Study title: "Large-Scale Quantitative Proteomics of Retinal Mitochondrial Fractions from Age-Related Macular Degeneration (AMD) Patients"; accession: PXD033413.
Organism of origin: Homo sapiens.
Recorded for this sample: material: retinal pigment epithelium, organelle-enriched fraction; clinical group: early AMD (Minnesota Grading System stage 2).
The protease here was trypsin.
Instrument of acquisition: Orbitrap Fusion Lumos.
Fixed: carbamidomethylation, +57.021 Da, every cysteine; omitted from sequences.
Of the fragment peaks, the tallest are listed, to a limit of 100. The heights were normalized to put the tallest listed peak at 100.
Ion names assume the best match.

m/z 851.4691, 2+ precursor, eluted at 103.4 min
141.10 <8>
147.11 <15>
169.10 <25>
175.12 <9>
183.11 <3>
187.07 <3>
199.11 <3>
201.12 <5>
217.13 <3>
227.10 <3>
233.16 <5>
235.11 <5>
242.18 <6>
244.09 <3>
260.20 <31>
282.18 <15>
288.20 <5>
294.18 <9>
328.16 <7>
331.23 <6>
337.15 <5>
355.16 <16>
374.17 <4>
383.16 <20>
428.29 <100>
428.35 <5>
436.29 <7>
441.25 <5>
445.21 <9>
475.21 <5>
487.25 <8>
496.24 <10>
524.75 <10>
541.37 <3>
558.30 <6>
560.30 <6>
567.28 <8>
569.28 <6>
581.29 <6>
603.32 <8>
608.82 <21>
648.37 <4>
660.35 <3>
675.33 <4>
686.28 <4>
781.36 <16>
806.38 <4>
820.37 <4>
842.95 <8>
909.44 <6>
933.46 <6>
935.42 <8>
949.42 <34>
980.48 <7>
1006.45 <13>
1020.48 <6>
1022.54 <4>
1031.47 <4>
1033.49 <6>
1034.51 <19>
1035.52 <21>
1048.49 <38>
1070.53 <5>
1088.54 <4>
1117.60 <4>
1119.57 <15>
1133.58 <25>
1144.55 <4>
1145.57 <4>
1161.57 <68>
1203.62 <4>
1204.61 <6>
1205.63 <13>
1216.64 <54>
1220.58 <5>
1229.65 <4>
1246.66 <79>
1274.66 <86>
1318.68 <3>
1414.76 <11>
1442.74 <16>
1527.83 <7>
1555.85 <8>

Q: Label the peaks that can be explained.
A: int. PA-28 141.10 | y1 147.11 | int. PA 169.10 | int. EG 187.07 | y2-18 242.18 | y2 260.20 | int. IPA 282.18 | y3 331.23 | y4 428.29 | b8(2+) 475.21 | b9(2+) 524.75 | y5 541.37 | b10(2+) 581.29 | b5 603.32 | b6 660.35 | b7 820.37 | prec-17(2+) 842.95 | b8 949.42 | b9-17 1031.47 | b9 1048.49 | a10 1133.58 | b10-17 1144.55 | b10 1161.57 | a11 1246.66 | b11 1274.66 | b13 1442.74 | y14-18 1527.83

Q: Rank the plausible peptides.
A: RFGLEGCEVLIPALK
How sure: 0.99

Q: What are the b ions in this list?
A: b5, b6, b7, b8, b9, b10, b11 and b13.

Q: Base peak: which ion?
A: The signal at m/z 428.29 is annotated y4: the last 4 residues (PALK), charge 1+.

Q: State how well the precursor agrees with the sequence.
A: The expected m/z is 851.4715, making the error -2.8 ppm.